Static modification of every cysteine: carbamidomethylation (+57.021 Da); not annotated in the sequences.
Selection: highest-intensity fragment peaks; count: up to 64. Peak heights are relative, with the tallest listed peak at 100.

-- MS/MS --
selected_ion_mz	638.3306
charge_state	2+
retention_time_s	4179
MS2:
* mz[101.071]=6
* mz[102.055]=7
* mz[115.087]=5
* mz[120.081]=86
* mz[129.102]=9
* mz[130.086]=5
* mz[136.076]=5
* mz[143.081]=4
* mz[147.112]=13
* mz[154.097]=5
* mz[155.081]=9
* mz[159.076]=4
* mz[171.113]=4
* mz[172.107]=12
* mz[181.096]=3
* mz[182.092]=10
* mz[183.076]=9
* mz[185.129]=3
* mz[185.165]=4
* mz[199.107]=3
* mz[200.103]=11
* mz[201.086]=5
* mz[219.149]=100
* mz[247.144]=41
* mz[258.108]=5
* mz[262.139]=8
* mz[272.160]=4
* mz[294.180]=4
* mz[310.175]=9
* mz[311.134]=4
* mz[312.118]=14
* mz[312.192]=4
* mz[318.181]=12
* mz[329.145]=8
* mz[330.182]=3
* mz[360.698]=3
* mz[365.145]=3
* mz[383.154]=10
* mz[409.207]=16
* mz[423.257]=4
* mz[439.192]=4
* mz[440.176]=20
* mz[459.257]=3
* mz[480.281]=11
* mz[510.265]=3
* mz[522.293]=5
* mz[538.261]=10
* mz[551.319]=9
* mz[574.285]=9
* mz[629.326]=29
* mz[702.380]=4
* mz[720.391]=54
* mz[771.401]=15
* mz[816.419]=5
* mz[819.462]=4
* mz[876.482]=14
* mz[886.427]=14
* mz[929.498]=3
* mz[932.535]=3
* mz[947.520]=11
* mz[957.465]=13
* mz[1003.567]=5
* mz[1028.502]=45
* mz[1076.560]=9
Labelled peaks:
- y1, 147.112
- y2, 262.139
- y3, 409.207
- y4, 522.293
- y6, 720.391
- y6++, 360.698
- y7, 819.462
- y8, 876.482
- y9, 947.520
- y10, 1076.560
- b2, 200.103
- b3, 329.145
- y1-H2O, 129.102
- y1-NH3, 130.086
- y6-H2O, 702.380
- b2-H2O, 182.092
- b2-NH3, 183.076
- b3-H2O, 311.134
- b3-NH3, 312.118
- b4-NH3, 383.154
- b5-H2O, 439.192
- b5-NH3, 440.176
- b6-H2O, 538.261
- a1, 101.071
- a2, 172.107
- prec-H2O++, 629.326
- PT-CO internal, 171.113
- PT-H2O internal, 181.096
- PT internal, 199.107
- AE internal, 201.086
- EAG internal, 258.108
- PTI-H2O internal, 294.180
- PTI internal, 312.192
- PTIF internal, 459.257
- PTIFD internal, 574.285
- E immonium, 102.055
- F immonium, 120.081
Top candidate: QAEAGVPTIFDK (confident)
Precursor error: -3.1 ppm
Share of listed intensity explained: 56%
Bond coverage: 9 of 11
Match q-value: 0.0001
Precursor neutral mass: 1274.647 Da
Order taken from the database: Q1-A2, P7-T8

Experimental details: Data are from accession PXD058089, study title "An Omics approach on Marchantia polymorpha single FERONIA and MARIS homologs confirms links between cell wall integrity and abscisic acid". In terms of species, the sample is from Marchantia polymorpha. Experimental condition: run type: fraction series; material: thallus with rhizoids; pooled conditions: Tak-1, Tak-2, Mpfer-1, Mpmri-1; extract: strong cation exchange fractionation; fraction: SCX fraction 5. enzyme=trypsin. The instrument in this experiment was Q Exactive Plus; ions were fragmented by HCD.